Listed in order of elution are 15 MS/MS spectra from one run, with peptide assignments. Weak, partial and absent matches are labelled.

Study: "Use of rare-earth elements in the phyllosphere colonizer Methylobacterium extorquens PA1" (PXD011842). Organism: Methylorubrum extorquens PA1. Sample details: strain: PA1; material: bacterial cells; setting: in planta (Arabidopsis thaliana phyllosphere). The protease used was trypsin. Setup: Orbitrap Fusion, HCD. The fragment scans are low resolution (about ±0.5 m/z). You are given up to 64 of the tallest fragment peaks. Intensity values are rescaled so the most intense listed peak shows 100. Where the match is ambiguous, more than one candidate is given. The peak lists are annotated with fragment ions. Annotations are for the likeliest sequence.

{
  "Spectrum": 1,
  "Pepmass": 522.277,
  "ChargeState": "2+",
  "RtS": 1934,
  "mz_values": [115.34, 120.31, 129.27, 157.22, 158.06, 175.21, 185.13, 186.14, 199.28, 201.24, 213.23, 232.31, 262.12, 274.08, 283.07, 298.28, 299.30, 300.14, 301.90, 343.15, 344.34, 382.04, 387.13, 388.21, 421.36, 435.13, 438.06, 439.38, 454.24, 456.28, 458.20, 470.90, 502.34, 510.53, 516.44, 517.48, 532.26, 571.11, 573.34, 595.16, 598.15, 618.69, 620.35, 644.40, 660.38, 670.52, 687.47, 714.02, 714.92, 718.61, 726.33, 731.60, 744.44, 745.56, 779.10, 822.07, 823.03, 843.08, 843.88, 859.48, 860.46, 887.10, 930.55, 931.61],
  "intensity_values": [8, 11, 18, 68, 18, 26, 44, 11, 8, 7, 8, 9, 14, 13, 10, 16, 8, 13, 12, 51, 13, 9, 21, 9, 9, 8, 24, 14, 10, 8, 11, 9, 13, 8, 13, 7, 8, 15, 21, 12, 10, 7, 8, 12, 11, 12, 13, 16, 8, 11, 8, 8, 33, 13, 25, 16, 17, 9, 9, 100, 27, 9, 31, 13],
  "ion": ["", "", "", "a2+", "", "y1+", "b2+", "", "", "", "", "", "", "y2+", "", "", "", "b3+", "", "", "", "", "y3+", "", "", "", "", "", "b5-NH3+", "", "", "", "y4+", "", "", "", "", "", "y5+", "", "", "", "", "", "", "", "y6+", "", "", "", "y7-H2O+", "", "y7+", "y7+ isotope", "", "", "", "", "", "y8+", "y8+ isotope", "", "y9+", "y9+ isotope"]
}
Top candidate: LADGNADLVR (prob. 0.99)

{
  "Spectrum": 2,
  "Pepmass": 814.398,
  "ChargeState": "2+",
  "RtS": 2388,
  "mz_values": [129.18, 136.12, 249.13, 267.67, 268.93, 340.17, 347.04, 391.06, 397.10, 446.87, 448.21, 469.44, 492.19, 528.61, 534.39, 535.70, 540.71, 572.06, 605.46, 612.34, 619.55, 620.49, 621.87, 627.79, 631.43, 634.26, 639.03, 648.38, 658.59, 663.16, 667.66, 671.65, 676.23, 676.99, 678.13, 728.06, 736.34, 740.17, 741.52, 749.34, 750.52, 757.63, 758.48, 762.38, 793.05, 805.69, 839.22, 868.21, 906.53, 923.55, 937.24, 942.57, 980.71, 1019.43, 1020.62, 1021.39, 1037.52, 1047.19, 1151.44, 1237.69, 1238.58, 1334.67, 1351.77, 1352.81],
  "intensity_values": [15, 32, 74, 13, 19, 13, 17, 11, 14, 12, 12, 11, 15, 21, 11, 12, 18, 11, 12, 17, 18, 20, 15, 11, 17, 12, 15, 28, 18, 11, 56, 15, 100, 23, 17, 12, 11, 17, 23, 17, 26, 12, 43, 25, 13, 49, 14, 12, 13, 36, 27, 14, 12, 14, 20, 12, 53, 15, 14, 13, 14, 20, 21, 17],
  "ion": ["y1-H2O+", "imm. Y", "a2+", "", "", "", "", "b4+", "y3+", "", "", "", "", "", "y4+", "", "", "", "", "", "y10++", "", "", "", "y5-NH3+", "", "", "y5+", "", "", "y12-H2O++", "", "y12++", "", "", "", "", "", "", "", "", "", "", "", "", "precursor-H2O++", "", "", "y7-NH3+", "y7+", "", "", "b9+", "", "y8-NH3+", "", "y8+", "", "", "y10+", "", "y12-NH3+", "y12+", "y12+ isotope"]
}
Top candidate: LYGGSINQFNHSYK (prob. 0.99)

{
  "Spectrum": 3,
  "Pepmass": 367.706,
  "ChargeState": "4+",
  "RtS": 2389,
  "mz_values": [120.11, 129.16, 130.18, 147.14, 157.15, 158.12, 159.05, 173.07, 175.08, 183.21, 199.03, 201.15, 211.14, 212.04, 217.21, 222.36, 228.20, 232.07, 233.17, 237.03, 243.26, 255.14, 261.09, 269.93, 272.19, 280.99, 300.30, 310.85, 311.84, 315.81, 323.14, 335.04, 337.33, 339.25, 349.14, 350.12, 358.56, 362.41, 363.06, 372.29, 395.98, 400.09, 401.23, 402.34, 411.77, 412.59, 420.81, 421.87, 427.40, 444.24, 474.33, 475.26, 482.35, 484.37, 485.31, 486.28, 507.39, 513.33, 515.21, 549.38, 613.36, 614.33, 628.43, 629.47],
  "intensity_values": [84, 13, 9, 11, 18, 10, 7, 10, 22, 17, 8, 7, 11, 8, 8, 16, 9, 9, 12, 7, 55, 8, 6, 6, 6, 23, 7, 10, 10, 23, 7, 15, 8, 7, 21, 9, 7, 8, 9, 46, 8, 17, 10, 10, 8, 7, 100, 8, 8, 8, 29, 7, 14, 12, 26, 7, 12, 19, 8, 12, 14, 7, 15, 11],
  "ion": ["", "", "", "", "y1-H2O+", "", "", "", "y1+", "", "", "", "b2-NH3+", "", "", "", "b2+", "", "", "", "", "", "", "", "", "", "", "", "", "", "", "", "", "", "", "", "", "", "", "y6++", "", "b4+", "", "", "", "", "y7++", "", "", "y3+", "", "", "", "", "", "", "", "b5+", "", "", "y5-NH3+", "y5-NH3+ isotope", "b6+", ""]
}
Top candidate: ARDGLDPLADRLR (prob. 0.99)

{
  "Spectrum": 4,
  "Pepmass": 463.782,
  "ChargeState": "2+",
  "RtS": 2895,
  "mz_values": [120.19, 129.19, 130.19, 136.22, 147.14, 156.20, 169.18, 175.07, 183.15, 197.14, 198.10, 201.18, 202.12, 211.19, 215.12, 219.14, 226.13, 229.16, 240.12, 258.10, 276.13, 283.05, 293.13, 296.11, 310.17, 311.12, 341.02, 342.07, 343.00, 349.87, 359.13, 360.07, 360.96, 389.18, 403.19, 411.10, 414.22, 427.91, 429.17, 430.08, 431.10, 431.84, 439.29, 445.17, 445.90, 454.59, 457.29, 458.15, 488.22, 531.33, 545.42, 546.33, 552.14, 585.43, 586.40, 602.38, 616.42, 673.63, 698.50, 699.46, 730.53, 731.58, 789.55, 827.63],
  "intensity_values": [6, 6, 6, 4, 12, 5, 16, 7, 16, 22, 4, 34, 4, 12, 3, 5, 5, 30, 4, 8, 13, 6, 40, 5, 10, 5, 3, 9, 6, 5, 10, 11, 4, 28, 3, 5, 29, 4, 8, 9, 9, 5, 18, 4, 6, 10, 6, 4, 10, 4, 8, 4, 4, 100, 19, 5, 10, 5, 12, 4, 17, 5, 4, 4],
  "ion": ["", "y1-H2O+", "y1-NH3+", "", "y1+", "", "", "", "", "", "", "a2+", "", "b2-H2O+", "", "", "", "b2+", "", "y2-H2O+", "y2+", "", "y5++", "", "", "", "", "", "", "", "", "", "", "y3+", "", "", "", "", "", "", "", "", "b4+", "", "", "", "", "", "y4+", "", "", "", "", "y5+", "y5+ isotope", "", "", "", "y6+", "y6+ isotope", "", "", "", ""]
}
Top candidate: EVIPVIEK (prob. 0.99)

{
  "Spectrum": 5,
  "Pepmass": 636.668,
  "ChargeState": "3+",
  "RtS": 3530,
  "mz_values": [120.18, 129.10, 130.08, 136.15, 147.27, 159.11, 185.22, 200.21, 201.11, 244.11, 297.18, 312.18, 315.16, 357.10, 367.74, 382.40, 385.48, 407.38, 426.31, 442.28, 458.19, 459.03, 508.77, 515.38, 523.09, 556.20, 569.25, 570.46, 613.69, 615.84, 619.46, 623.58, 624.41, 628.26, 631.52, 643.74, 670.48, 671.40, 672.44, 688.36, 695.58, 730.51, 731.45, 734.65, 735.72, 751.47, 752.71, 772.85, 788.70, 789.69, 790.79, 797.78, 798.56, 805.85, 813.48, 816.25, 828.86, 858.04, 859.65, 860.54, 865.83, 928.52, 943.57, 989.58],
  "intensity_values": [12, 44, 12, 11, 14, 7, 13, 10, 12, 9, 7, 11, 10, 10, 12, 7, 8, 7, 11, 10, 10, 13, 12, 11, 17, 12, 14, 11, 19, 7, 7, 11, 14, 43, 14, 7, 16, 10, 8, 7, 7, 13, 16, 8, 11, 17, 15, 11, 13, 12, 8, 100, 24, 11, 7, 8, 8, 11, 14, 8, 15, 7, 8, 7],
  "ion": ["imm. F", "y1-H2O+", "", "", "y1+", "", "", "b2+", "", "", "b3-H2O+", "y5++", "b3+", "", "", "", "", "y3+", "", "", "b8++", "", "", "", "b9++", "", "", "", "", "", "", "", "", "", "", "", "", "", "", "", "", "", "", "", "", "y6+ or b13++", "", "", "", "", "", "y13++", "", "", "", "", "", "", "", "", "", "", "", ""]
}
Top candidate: AKDPREAFEIQSEFLK (prob. 0.99)

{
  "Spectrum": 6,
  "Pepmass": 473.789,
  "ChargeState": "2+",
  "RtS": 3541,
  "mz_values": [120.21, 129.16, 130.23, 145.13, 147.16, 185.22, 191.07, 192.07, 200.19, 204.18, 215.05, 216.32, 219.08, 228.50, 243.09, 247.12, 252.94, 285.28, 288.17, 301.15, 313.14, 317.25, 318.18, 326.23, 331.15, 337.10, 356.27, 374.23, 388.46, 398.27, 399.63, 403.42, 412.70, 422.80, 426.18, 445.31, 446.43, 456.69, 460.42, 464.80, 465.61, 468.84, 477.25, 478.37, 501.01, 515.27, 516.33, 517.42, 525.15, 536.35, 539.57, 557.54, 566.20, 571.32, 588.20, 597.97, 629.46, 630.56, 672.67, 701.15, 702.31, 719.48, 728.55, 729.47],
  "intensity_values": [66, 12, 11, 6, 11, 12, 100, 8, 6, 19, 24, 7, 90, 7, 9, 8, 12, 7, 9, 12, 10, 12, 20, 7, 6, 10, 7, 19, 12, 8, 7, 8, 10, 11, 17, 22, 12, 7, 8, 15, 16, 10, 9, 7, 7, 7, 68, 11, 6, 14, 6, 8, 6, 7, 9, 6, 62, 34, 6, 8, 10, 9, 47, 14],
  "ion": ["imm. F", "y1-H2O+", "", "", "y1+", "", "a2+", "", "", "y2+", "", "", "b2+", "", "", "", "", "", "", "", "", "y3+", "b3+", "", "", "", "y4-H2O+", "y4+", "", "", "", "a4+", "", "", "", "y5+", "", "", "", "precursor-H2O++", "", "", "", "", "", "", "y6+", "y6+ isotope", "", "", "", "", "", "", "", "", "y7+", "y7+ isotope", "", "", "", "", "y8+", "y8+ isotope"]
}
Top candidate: AFVLAAGLGK (prob. 0.99)

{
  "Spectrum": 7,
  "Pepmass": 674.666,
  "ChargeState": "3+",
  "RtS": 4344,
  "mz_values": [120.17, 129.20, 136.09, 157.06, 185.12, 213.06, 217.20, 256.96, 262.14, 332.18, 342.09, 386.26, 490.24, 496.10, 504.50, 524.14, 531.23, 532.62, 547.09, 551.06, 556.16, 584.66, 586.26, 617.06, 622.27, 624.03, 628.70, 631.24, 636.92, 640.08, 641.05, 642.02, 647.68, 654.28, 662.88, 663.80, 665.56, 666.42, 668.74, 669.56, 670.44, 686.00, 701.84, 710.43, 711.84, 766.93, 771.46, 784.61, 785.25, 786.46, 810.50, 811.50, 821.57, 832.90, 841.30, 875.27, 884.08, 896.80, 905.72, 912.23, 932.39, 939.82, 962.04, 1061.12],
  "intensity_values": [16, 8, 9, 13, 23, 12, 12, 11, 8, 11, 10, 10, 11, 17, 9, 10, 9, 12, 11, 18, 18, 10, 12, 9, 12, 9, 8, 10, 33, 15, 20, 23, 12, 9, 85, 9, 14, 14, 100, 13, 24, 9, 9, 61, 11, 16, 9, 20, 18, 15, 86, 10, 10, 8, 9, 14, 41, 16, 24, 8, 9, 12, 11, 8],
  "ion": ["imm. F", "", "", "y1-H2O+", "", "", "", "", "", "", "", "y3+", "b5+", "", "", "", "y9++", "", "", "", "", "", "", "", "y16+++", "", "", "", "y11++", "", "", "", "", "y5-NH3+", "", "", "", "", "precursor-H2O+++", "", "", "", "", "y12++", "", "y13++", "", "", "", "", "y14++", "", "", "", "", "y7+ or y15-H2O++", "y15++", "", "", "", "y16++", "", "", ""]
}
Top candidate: ASPFSIFPNDAFGREPNR (prob. 0.99)

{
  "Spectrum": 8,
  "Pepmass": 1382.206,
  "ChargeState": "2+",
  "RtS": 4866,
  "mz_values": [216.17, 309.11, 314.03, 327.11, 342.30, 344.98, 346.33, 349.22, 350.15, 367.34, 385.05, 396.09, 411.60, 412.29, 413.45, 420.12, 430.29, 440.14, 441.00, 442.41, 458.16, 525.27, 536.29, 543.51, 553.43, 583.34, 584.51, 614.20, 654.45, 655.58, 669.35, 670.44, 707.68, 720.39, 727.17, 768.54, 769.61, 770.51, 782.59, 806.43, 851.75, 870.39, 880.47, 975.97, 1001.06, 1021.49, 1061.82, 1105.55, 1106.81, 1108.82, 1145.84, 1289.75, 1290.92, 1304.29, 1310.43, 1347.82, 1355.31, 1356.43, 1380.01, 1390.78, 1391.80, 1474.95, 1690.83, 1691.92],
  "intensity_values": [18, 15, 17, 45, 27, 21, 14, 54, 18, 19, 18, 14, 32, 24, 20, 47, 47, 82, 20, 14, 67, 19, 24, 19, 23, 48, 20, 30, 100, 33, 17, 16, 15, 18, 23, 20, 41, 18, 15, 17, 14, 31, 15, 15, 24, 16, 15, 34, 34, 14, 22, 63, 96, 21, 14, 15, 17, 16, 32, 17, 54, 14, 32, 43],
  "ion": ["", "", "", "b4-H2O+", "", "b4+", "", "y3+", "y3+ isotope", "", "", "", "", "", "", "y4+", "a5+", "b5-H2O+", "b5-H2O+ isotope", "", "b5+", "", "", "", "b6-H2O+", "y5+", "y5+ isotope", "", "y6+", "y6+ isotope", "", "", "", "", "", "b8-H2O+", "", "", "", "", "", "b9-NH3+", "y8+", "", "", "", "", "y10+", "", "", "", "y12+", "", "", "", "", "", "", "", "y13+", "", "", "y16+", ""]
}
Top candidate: EGSAIINTTSVNADTPSPQLLAYATTK (prob. 0.90)

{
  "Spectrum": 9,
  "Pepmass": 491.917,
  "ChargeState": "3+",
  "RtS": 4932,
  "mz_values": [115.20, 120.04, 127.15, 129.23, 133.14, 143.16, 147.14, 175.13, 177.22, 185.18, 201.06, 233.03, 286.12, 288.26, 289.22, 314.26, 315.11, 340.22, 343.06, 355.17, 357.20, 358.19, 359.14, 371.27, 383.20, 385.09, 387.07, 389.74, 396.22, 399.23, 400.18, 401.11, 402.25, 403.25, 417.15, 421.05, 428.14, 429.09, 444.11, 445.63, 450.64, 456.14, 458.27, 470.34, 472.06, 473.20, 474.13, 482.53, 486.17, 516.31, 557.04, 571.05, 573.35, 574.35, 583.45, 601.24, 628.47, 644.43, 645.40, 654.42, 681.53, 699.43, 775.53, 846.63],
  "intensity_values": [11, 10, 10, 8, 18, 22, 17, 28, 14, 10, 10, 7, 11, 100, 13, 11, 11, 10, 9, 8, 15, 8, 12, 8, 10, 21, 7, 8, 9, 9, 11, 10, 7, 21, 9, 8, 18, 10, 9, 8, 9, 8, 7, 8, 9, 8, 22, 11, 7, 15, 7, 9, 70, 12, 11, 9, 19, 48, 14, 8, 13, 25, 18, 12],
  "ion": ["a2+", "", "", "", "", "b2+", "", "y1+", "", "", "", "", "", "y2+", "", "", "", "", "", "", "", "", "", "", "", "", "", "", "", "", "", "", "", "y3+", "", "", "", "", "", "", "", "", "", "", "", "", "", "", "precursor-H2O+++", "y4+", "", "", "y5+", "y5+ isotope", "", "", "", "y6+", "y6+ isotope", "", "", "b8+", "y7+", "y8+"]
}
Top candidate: AAGDLAEAMAGLDLR (prob. 0.99)

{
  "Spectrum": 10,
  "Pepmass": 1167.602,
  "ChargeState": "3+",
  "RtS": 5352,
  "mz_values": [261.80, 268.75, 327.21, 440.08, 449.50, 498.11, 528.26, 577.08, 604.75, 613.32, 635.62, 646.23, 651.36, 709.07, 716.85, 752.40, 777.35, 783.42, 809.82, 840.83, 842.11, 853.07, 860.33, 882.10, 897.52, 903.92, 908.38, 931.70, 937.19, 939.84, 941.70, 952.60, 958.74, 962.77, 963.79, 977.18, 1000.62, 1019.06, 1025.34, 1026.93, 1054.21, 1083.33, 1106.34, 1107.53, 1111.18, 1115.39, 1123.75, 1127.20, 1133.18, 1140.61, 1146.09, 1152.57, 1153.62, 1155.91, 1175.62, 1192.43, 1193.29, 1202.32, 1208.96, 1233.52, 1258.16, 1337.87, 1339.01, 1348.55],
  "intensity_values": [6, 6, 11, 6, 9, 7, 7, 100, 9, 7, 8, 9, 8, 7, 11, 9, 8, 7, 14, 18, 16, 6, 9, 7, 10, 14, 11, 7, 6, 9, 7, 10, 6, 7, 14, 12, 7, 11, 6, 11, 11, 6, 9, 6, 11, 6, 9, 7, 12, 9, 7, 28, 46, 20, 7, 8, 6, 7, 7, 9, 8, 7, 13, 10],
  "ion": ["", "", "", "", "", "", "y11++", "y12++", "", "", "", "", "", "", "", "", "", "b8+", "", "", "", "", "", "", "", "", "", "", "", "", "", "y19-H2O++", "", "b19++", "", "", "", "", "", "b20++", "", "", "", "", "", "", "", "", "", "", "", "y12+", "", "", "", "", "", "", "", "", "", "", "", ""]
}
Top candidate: ESGVTPVIRGDAGPNEC(cam)ALQILAPPEMPAALAAGK (prob. 0.90)

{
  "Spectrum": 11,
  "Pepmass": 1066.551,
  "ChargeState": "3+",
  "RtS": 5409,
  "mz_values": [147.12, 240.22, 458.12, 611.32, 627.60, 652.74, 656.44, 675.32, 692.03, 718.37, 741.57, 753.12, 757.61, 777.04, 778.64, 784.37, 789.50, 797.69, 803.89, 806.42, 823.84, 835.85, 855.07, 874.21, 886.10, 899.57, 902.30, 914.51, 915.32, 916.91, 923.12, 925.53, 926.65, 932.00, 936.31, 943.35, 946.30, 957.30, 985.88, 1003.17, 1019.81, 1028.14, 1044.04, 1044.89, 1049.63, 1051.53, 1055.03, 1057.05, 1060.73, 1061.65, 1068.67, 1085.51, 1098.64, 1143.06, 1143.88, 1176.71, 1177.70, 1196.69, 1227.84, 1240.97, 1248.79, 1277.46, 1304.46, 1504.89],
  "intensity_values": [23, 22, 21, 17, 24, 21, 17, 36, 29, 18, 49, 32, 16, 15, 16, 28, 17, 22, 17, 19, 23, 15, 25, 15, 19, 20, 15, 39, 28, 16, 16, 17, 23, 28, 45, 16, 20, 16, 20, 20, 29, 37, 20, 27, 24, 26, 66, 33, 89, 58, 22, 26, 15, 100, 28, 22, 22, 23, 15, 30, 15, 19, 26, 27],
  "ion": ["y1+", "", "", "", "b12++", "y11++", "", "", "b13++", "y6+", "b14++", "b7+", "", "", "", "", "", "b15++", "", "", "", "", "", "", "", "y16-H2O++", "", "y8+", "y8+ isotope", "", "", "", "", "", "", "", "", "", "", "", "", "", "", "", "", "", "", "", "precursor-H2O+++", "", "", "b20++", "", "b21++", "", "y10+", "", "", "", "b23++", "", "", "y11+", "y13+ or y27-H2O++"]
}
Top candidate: NGFGYTLDRATGEVLVAEKFDPVVNWATK (prob. 0.90)

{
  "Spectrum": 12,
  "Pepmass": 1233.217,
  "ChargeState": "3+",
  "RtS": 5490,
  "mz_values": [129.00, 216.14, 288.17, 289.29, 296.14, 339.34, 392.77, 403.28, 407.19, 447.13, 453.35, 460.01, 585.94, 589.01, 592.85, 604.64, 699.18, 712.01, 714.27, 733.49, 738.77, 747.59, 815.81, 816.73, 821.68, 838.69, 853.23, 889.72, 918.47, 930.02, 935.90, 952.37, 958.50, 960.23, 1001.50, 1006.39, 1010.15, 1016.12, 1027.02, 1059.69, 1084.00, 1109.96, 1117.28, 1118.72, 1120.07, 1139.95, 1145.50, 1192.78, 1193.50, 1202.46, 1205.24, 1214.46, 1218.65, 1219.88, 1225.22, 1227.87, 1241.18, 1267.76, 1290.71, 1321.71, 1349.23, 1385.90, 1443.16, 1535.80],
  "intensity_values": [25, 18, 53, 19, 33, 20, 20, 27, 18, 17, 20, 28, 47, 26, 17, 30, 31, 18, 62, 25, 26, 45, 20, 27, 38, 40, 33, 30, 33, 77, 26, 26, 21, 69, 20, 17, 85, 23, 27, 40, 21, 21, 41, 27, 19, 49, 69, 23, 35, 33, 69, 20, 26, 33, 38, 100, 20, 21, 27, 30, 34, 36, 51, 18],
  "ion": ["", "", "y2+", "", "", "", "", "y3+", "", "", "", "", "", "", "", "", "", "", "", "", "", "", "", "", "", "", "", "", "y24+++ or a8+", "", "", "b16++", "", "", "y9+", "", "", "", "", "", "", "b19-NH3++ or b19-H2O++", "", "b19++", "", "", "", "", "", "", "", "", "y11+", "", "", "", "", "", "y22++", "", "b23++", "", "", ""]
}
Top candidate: VC(cam)DTLDEIGDRYHEAQDAFEDC(cam)GADIVSIDLR (prob. 0.90)

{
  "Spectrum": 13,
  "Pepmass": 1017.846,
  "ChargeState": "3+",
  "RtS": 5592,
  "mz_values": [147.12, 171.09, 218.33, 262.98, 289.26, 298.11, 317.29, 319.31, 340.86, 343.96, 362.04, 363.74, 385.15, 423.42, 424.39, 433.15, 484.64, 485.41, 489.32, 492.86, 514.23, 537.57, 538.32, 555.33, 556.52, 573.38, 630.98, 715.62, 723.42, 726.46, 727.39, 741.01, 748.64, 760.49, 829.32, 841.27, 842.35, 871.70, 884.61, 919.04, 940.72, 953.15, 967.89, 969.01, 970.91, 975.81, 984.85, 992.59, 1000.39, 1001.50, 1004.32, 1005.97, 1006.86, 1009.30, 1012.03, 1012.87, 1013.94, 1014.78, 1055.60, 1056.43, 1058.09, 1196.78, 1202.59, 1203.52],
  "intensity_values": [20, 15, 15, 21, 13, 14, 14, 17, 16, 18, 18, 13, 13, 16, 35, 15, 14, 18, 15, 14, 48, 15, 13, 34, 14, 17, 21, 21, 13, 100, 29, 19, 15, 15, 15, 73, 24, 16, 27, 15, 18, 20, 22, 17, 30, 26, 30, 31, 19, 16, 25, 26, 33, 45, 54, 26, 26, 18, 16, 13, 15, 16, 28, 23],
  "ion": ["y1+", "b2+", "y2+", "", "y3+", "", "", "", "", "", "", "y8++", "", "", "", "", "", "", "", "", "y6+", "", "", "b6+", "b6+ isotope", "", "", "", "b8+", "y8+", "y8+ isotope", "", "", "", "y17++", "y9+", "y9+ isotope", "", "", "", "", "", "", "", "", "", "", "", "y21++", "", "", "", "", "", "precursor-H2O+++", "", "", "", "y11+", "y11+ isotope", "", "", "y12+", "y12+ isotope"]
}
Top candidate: LGLSLAPASEIGLGDEGVAVM(ox)DVDPDGPAAAK (prob. 0.45); LGLSLAPASELGLGDEGVAVM(ox)DVDPDGPAAAK (prob. 0.45)

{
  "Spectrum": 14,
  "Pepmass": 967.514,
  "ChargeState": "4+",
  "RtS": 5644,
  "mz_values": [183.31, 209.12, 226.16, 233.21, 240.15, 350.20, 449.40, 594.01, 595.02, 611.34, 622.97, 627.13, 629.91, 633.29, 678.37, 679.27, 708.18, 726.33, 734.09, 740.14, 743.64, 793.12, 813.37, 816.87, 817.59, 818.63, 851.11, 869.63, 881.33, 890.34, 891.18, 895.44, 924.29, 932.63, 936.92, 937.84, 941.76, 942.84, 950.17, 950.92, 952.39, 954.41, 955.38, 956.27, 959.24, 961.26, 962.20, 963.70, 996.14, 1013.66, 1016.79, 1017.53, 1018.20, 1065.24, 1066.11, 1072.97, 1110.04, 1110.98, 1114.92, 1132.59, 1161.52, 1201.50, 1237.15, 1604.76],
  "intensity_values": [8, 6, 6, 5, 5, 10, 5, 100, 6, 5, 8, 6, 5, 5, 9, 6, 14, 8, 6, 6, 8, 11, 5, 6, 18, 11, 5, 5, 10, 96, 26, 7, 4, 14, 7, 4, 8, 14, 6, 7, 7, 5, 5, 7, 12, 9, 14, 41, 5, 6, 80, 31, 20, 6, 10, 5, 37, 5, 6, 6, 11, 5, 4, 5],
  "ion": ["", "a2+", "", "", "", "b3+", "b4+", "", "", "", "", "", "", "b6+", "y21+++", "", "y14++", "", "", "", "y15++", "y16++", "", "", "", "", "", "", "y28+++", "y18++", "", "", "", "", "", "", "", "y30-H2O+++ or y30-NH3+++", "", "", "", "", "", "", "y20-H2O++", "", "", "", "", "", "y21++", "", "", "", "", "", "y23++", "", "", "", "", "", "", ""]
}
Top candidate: VHLVPSNNYDSPLGGVGEPGVPPVAPAIANAVFAATGRR (prob. 0.90)

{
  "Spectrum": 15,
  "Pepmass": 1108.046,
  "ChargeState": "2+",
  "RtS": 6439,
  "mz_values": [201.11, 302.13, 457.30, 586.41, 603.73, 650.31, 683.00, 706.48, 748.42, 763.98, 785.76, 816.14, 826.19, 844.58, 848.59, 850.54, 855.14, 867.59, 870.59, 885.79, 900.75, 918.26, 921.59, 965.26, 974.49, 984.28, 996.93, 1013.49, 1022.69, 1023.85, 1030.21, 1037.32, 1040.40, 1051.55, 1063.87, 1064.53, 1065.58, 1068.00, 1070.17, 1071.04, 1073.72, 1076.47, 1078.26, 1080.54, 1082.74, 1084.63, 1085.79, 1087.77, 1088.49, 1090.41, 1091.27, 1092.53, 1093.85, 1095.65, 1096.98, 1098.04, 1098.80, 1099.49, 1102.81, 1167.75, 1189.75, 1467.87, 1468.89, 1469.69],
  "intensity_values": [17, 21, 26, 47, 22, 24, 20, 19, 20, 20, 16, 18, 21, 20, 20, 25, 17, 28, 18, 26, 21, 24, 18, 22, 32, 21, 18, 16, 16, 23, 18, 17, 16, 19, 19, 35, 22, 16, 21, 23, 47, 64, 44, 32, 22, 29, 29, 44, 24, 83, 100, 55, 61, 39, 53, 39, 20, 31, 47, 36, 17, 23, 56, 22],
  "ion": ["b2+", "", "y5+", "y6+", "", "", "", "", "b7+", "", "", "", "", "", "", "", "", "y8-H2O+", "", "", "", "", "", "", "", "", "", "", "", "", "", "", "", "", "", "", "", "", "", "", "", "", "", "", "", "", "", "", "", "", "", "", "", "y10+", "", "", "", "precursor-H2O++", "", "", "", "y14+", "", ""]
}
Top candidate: AEGDDLFPGFAPLWIEGPAGR (prob. 0.90)